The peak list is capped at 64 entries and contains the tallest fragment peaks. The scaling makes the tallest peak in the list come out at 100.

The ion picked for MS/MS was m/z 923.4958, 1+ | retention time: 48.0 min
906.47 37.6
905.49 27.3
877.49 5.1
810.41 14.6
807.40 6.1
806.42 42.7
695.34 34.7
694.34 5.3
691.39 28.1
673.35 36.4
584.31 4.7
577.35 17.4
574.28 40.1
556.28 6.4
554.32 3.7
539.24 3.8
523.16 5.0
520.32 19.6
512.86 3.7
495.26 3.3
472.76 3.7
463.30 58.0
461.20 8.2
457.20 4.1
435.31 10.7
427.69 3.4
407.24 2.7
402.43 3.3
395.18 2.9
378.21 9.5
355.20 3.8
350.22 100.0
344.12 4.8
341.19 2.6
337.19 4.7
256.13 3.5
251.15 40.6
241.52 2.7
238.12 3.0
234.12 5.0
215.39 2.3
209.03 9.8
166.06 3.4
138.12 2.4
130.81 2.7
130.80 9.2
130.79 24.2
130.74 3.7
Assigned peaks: 350.22 -> b3, 463.30 -> b4, 806.42 -> b8, 251.15 -> b2, 574.28 -> y6, 906.47 -> prec-NH3, 673.35 -> y7, 691.39 -> b7, 905.49 -> prec-H2O, 520.32 -> b5, 577.35 -> b6, 810.41 -> y8, 435.31 -> a4, 461.20 -> y5, 556.28 -> y6-H2O, 344.12 -> GGND internal, 407.24 -> HVIG internal
Peptide: IHVIGGNDV
Probability: 0.99
Calculated monoisotopic mass: 922.4872 Da
Precursor error: +1.4 ppm
Share of listed intensity explained: 73%
Backbone bonds with an ion: 8 of 8
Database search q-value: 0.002
Species: Homo sapiens

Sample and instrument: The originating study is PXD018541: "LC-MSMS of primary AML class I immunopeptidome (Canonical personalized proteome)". The biological source of the sample is Homo sapiens. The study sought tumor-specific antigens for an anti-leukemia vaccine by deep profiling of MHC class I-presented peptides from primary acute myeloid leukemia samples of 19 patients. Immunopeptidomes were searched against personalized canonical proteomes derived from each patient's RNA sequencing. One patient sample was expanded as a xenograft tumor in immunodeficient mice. Recorded for this sample: material: leukemic blasts; clinical group: acute myeloid leukemia; extract: MHC class I peptides. No protease step here; the peptides were measured undigested. Spectra from Q Exactive HF.